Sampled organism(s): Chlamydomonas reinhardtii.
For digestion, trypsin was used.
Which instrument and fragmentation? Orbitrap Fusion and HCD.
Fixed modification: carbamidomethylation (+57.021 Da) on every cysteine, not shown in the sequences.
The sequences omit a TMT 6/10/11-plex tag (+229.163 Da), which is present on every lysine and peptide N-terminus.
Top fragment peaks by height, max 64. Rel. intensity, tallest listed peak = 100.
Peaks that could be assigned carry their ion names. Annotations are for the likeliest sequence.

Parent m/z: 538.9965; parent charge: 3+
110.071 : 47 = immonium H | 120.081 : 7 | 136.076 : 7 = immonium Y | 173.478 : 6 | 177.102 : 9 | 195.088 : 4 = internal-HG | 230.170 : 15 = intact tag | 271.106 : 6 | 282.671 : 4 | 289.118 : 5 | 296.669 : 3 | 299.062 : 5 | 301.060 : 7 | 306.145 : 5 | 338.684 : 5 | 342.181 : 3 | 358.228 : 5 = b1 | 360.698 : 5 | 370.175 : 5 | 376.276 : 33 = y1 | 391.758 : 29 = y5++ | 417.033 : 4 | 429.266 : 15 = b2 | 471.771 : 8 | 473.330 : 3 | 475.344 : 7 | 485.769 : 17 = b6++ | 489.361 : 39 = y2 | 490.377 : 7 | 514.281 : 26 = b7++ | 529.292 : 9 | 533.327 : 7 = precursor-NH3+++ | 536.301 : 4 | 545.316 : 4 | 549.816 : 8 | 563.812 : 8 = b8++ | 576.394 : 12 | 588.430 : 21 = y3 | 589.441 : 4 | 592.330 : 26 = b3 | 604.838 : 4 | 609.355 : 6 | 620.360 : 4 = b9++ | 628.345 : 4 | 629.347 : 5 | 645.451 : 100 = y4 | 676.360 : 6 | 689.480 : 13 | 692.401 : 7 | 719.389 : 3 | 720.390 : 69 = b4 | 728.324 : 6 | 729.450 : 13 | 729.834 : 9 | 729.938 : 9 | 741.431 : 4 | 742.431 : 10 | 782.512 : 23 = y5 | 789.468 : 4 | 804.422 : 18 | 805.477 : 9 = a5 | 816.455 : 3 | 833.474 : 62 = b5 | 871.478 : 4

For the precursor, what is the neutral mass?
Neutral mass: 1613.968 Da; formula: (m/z − 1.00728) × 3.

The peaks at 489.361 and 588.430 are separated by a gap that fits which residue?
Gap: 99.069 | Match: valine (V) | Residue mass: 99.068

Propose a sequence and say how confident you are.
QAYQLHGVLK, probability 0.99

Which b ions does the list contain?
b1, b2, b3, b4, b5, b6, b7, b8 and b9.